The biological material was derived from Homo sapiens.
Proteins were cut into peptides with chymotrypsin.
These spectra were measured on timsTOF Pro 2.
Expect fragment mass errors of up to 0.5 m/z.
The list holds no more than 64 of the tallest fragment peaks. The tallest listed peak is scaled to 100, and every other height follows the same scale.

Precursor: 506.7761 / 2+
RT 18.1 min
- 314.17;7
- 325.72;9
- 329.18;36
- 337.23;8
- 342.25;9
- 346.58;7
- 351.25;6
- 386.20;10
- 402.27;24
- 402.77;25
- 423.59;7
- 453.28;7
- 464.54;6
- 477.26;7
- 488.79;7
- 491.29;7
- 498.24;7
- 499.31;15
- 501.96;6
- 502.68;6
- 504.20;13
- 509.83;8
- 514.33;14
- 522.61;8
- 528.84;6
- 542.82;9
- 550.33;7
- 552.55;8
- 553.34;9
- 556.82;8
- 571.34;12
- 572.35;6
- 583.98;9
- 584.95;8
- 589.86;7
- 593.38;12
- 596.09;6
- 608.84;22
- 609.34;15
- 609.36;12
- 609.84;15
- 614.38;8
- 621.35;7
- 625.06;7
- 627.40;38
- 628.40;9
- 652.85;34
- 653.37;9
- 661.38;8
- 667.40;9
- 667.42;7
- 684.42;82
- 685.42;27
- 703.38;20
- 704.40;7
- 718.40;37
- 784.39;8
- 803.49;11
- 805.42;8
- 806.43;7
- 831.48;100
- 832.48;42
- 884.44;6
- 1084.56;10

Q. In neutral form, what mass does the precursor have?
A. The m/z less the proton mass (1.00728), all multiplied by 2, is 1011.538 Da.

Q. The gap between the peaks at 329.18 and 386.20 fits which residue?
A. A gap of 57.02 fits glycine (G), residue mass 57.02.

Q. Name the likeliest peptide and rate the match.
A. KKGEAIGFY (99%)

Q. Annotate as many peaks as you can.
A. 831.48 is b8; 684.42 is b7; 832.48 is b8 M+1; 627.40 is b6; 329.18 is y2; 685.42 is b7 M+1; 499.31 is y4; 609.34 is b6-H2O; 514.33 is b5; 803.49 is a8; 386.20 is y3; 667.40 is b7-NH3; 628.40 is b6 M+1; 314.17 is b3; 884.44 is y8

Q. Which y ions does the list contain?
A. y2, y3, y4 and y8.

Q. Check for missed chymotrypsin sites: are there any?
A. 1: after F8.